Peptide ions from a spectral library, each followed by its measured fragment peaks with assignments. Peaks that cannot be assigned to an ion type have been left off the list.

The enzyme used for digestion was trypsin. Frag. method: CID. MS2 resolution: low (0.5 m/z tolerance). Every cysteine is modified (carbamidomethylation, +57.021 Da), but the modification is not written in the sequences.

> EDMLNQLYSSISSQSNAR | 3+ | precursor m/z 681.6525
360.15	16	y3
447.08	28	y4
575.13	42	y5
582.35	34	b10-H2O++
600.30	38	y11++
638.80	100	b11-H2O++
647.52	70	b11++
662.13	68	y6
749.24	91	y7
750.31	24	y7 M+1
778.07	22	y14++
826.25	15	b7-H2O
834.22	15	y15++
842.78	18	b15++
844.38	15	b7 or y8-H2O
899.71	17	y16++ or b16++
935.38	16	b17++
1163.42	17	b10-H2O
ID confidence: 0.99